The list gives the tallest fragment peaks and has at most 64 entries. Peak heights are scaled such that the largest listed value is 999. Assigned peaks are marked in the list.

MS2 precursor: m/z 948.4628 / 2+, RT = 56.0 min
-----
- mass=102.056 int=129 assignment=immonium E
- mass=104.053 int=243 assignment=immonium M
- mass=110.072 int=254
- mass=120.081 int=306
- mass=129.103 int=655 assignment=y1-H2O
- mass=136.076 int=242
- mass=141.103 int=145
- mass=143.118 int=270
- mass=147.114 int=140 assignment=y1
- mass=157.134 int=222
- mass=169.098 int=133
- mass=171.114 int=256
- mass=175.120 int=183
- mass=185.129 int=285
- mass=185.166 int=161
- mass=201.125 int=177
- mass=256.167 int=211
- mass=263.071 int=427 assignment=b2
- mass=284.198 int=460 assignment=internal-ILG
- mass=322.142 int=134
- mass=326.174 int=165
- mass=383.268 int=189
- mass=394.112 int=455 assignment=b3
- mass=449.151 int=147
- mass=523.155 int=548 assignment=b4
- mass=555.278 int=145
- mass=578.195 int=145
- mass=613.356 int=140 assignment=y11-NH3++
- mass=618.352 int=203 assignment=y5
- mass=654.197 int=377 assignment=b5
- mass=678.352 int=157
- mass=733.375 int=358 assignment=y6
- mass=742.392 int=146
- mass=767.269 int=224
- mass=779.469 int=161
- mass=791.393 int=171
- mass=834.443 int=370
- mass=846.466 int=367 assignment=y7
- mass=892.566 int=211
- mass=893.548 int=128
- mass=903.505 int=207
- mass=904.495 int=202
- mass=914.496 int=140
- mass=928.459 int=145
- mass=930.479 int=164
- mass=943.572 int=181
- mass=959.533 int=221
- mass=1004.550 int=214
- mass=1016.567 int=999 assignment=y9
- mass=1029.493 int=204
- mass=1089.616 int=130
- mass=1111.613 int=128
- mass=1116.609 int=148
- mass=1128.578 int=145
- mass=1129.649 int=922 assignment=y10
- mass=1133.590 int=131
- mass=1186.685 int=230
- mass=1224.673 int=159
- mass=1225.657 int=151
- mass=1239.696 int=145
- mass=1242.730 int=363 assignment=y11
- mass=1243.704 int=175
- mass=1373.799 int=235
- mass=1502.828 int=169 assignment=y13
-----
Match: M(+15.99)DMEMILGLIDTLEQK (98%)
PTMs: oxidation on M1
Monoisotopic mass: 1894.9090 Da
Error: +1.1 ppm
Share of listed intensity explained: 44%
Protein's organism: Methanococcus maripaludis
Neutral mass: 1894.911 Da
Order not fixed by the main ion series: M1-D2, G8-L9, T12-Q15

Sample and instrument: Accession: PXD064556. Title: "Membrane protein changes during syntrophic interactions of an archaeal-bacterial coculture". The study covers Nitratidesulfovibrio vulgaris str. Hildenborough and Methanococcus maripaludis S2. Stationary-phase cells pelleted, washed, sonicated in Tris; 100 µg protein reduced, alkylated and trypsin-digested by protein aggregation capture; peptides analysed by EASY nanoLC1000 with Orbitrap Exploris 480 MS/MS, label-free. Experimental condition: material: whole cells; medium: CCMA medium, anaerobic, 37 °C; time: stationary phase. Enzymatic digestion was performed using trypsin. Fragmentation by HCD; spectra measured on Orbitrap Exploris 480.